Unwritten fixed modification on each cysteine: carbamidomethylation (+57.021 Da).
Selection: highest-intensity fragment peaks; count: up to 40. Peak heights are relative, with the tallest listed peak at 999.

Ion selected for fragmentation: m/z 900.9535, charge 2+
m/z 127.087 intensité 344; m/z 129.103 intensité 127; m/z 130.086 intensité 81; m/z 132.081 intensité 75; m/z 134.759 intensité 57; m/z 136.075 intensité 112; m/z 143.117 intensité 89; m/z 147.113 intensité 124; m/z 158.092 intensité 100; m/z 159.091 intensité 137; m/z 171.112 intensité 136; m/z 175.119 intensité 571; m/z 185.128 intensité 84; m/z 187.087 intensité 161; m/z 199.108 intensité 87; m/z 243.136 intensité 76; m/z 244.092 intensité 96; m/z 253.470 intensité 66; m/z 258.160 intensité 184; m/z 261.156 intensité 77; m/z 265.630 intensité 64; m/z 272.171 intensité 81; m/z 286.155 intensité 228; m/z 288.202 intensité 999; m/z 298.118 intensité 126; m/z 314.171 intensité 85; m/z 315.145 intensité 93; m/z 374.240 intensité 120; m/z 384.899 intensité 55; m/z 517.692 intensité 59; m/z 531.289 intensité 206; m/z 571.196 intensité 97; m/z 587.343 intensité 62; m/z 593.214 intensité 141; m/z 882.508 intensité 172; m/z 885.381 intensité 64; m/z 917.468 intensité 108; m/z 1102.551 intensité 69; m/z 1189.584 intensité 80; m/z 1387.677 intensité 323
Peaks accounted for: 175.119 y1; 288.202 y2; 531.289 y4; 917.468 y8; 1102.551 y10; 1189.584 y11; 1387.677 y13; 286.155 b2; 158.092 y1-NH3; 258.160 a2; 171.112 PT-CO internal; 185.128 AI internal; 199.108 PT internal; 244.092 DQ internal; 315.145 WQ internal; 159.091 W immonium
ID: VWQPTSGQSAIDQDIR
Chance of being right: 0.99
PTMs: none | Chemical formula: C77H121N23O27 | Mass error: +6.8 ppm | Matched intensity: 58% | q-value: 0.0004 | Protein match: Cilia- and flagella-associated protein 77 (CFAP77, A8IB22) | Residues: 2-17 | Organism: Chlamydomonas reinhardtii | Precursor neutral mass: 1799.892 Da

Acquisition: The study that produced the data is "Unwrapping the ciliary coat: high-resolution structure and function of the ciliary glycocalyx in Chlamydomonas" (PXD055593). Sample: Chlamydomonas reinhardtii. The sample: strain: M32; genotype: wild type; material: isolated cilia. Enzymatic digestion was performed using trypsin. Instrument and fragmentation method: Q Exactive HF, HCD.